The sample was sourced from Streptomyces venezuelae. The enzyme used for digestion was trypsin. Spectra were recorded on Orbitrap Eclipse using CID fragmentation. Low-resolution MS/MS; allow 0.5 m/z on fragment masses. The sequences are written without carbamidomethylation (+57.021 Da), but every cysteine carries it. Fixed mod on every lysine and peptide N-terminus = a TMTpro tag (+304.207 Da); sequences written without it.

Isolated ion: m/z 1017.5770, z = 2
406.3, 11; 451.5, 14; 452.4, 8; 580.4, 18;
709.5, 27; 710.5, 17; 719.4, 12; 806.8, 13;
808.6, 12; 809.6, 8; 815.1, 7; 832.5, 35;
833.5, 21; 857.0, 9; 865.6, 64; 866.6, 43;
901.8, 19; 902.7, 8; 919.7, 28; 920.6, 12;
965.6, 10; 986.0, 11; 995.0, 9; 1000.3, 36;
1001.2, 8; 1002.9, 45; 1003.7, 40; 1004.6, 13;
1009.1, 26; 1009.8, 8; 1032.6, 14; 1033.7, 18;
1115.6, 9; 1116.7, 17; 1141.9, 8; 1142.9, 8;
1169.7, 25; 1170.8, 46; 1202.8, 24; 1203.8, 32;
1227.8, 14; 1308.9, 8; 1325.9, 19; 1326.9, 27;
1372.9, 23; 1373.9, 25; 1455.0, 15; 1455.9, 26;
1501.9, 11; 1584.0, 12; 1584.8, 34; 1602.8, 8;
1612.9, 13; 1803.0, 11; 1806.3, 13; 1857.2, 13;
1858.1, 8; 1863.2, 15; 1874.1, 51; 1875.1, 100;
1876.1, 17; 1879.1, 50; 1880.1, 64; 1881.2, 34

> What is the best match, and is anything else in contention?
* TQQGLSLHGVEEK (99%)

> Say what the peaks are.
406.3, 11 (b1); 451.5, 14 (y1); 452.4, 8 (?); 580.4, 18 (y2);
709.5, 27 (y3); 710.5, 17 (?); 719.4, 12 (b4); 806.8, 13 (?);
808.6, 12 (y4); 809.6, 8 (y4 iso1); 815.1, 7 (y12^2+); 832.5, 35 (b5);
833.5, 21 (b5 iso1); 857.0, 9 (?); 865.6, 64 (y5); 866.6, 43 (y5 iso1);
901.8, 19 (?); 902.7, 8 (?); 919.7, 28 (b6); 920.6, 12 (b6 iso1);
965.6, 10 (?); 986.0, 11 (?); 995.0, 9 (?); 1000.3, 36 (?);
1001.2, 8 (?); 1002.9, 45 (y6); 1003.7, 40 (?); 1004.6, 13 (?);
1009.1, 26 (?); 1009.8, 8 (?); 1032.6, 14 (b7); 1033.7, 18 (?);
1115.6, 9 (y7); 1116.7, 17 (?); 1141.9, 8 (?); 1142.9, 8 (?);
1169.7, 25 (b8); 1170.8, 46 (?); 1202.8, 24 (y8); 1203.8, 32 (?);
1227.8, 14 (?); 1308.9, 8 (b10-NH3); 1325.9, 19 (b10); 1326.9, 27 (?);
1372.9, 23 (y10); 1373.9, 25 (?); 1455.0, 15 (b11); 1455.9, 26 (?);
1501.9, 11 (?); 1584.0, 12 (b12); 1584.8, 34 (?); 1602.8, 8 (?);
1612.9, 13 (?); 1803.0, 11 (?); 1806.3, 13 (?); 1857.2, 13 (?);
1858.1, 8 (?); 1863.2, 15 (?); 1874.1, 51 (?); 1875.1, 100 (?);
1876.1, 17 (?); 1879.1, 50 (?); 1880.1, 64 (?); 1881.2, 34 (?)